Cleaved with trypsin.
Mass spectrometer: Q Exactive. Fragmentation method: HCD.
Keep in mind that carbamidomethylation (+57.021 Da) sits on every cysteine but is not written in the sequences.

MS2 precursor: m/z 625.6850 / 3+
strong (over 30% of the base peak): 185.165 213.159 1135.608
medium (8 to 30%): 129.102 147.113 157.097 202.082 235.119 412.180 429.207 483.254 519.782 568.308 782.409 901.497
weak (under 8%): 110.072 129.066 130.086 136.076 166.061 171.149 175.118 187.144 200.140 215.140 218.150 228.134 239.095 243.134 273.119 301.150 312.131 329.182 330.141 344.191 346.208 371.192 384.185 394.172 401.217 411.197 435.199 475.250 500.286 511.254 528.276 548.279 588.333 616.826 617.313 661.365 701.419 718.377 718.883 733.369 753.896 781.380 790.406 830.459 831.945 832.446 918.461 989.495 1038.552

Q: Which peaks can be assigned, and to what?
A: y1 +K at 147.113, y2 +A at 218.150, y3 +Q at 346.208, y4 +E at 475.250, y5 +L at 588.333, y6 +I at 701.419, y7 +E at 830.459, y8 +A at 901.497, y9 +H at 1038.552, y9++ at 519.782, y10 +P at 1135.608, y10++ at 568.308, y13++ +SNV at 718.377, y14++ +A at 753.896, y15++ +G at 782.409, y16++ +V at 831.945, b2 +LV at 213.159, y1-H2O at 129.102, y1-NH3 at 130.086, y2-H2O at 200.140, y3-NH3 at 329.182, a2 at 185.165, int GA at 129.066, int VG at 157.097, int SN at 202.082, int EI-CO at 215.140, int VGA at 228.134, int PH at 235.119, int EI at 243.134, int ASN at 273.119, int SNV at 301.150, int GASN at 330.141, int LEQ at 371.192, int PHAE at 435.199, int PHAEI at 548.279, int PHAEIL at 661.365, imm H at 110.072, y13++ isotope at 718.883, y16++ isotope at 832.446

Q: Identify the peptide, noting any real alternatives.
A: LVVGASNVPHAEILEQAK
Match confidence: secure

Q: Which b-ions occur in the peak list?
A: b2.

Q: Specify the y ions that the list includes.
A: y1, y2, y3, y4, y5, y6, y7, y8, y9, y10, y13, y14, y15 and y16.